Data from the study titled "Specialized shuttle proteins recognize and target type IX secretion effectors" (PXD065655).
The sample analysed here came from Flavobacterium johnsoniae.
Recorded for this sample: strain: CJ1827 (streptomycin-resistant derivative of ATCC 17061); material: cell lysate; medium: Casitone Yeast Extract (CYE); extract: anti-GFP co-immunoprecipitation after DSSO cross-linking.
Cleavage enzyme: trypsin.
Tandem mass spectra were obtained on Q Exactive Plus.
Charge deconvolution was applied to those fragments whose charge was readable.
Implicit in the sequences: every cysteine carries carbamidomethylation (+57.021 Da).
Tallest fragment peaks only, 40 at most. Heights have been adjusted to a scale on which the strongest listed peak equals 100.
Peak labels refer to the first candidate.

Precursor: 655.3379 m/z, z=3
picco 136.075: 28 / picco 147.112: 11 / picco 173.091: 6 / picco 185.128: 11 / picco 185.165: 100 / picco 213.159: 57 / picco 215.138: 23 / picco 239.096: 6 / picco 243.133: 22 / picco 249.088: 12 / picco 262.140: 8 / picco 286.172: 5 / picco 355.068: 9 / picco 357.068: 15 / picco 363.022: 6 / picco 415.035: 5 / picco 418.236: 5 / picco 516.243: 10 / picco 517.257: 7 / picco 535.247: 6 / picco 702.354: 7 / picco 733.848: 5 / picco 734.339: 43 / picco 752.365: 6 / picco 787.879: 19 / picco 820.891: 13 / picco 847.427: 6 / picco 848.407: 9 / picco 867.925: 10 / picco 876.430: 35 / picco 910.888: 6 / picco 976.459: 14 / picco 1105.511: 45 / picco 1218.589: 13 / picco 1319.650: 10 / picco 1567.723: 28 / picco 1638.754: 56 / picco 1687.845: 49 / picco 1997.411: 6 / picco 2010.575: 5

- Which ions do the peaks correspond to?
  147.112 [y1], 173.091 [internal-AT], 185.128 [internal-IA], 185.165 [a2], 213.159 [b2], 215.138 [internal-TI], 243.133 [internal-IE], 249.088 [internal-TM[Oxidation]], 262.140 [y2], 418.236 [y3], 516.243 [y4-NH3], 733.848 [y12++], 734.339 [y6], 847.427 [y7], 867.925 [y15-NH3++], 876.430 [y15++], 976.459 [y8], 1105.511 [y9], 1218.589 [y10], 1319.650 [y11], 1567.723 [y13], 1638.754 [y14], 1687.845 [y15-CH4SO]

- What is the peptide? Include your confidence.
  LVIATM[Oxidation]TIEEINSDRDK (very strong)

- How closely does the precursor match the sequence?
  theoretical_mz=655.3383; error=-0.7 ppm.

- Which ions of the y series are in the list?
  y1, y2, y3, y6, y7, y8, y9, y10, y11, y12, y13, y14 and y15.

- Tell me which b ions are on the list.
  b2.